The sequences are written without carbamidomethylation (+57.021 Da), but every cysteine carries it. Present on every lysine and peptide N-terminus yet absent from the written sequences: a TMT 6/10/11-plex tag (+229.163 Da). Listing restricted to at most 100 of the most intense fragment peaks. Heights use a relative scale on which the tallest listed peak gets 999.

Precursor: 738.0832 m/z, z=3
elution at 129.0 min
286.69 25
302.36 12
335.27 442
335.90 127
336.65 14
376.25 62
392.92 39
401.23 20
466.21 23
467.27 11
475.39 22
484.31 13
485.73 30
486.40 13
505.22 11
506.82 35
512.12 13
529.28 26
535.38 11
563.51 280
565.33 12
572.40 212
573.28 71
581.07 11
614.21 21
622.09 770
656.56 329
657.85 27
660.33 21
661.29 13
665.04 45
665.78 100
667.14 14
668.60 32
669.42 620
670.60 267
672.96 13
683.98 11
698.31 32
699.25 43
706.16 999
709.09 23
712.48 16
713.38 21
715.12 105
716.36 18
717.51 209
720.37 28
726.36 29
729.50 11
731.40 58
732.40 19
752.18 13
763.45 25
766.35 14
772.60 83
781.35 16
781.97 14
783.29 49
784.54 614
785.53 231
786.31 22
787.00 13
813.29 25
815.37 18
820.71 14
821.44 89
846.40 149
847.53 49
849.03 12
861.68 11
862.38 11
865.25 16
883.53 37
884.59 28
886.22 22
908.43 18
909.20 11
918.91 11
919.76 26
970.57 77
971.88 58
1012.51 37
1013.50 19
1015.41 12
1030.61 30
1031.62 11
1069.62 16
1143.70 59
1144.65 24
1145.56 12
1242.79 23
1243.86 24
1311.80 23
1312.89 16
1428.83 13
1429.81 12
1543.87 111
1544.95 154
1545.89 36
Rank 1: DAIMADPSLVSVDPPVK, almost certain
Theoretical neutral mass: 2211.2227 Da
Precursor mass error: +2.3 ppm
Intensity explained: 78%
Backbone bonds with an ion: 13 of 16
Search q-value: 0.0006
From protein: Serine/threonine-protein phosphatase (PAPYR_7373, A0ABQ8UFR1)
Precursor neutral mass: 2211.228 Da
Order not shown by the fragments: D1-I3, P7-S8
Identified fragments: 286.69: y3(2+); 335.27: y4(2+); 376.25: y1; 392.92: y5(2+); 475.39: y2; 506.82: b8-H2O(2+); 529.28: b3; 563.51: b9-H2O(2+); 572.40: y3; 573.28: y3 M+1; 622.09: b10(2+); 656.56: b11-H2O(2+); 660.33: b4; 665.78: b11(2+); 669.42: y4; 670.60: y4 M+1; 706.16: b12-H2O(2+); 713.38: b5-H2O; 715.12: b12(2+); 731.40: b5; 732.40: b5 M+1; 763.45: b13-H2O(2+); 772.60: b13(2+); 784.54: y5; 785.53: y5 M+1; 846.40: b6; 847.53: b6 M+1; 883.53: y6; 970.57: y7; 1012.51: b8-H2O; 1013.50: b8-H2O M+1; 1030.61: b8; 1031.62: b8 M+1; 1069.62: y8; 1143.70: b9; 1144.65: b9 M+1; 1242.79: b10; 1543.87: b13

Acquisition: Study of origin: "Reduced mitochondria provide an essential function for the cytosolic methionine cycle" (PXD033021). Sample from Paratrimastix pyriformis. The proteins had been digested by trypsin. Tandem mass spectra were obtained on Orbitrap Fusion by means of CID fragmentation. MS2 resolution: low (0.5 m/z tolerance).